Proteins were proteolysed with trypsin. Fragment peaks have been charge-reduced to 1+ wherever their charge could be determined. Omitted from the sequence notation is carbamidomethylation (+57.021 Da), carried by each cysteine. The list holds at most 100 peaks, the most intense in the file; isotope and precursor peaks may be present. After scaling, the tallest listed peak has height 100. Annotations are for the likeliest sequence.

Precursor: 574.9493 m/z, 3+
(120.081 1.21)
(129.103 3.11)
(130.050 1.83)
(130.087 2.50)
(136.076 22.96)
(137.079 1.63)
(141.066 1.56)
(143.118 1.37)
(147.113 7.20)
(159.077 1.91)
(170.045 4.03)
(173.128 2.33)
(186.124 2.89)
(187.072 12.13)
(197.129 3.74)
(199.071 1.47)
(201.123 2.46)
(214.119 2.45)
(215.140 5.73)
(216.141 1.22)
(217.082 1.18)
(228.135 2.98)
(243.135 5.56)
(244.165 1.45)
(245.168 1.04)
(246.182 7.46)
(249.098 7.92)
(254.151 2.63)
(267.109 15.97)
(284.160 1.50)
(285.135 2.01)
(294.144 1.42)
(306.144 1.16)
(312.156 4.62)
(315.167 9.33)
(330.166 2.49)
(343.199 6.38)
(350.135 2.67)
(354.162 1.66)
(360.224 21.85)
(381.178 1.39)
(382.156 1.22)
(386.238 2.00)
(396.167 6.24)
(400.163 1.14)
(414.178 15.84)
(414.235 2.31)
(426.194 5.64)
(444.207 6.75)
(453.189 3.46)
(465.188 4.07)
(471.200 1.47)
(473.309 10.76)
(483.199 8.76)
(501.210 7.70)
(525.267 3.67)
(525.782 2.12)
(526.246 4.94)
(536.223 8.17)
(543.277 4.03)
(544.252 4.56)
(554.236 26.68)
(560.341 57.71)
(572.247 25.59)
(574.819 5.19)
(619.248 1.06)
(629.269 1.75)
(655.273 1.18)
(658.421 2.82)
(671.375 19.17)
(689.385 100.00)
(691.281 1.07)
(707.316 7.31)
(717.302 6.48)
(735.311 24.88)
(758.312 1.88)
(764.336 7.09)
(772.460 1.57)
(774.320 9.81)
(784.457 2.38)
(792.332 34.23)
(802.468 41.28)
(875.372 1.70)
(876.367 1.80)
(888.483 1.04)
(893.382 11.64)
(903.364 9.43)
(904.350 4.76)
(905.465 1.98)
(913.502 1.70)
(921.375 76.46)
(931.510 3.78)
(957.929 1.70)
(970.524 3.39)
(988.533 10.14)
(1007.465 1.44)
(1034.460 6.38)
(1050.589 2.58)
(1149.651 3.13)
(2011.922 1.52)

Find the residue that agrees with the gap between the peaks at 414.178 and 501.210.
The match is serine (S): gap 87.032, residue mass 87.032.

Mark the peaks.
147.113 (y1); 246.182 (y2); 360.224 (y3); 473.309 (y4); 560.341 (y5); 689.385 (y6); 802.468 (y7); 931.510 (y8); 988.533 (y9); 267.109 (b2); 414.178 (b3); 501.210 (b4); 572.247 (b5); 735.311 (b6); 792.332 (b7); 921.375 (b8); 1034.460 (b9); 129.103 (y1-H2O); 130.087 (y1-NH3); 343.199 (y3-NH3); 671.375 (y6-H2O); 784.457 (y7-H2O); 913.502 (y8-H2O); 970.524 (y9-H2O); 249.098 (b2-H2O); 396.167 (b3-H2O); 483.199 (b4-H2O); 554.236 (b5-H2O); 717.302 (b6-H2O); 774.320 (b7-H2O); 903.364 (b8-H2O); 544.252 (a5); 707.316 (a6); 764.336 (a7); 893.382 (a8); 141.066 (internal-SA-H2O); 159.077 (internal-SA); 173.128 (internal-SI-CO); 186.124 (internal-NV-CO); 187.072 (internal-GE); 199.071 (internal-ES-H2O); 201.123 (internal-SI); 214.119 (internal-NV); 215.140 (internal-EI-CO); 217.082 (internal-ES); 228.135 (internal-IN); 243.135 (internal-EI); 285.135 (internal-HF); 306.144 (internal-FSA); 312.156 (internal-IES-H2O); 315.167 (internal-SIN); 330.166 (internal-IES); 350.135 (internal-YGE); 414.235 (internal-SINV); 444.207 (internal-ESIN); 120.081 (imm F); 136.076 (imm Y); 137.079 (imm Y iso1); 216.141 (internal-EI-CO iso1)

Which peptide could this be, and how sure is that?
EHFSAYGEIESINVK, 99%

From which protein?
RNA-binding protein squid isoform X1 (LOC113493348, A0A7E5VFM7, Trichoplusia ni), residues 60 to 74.

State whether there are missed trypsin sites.
There are none.

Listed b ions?
b2, b3, b4, b5, b6, b7, b8 and b9.

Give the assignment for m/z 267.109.
m/z 267.109 represents b2, namely the first 2 residues (EH), charge 1+.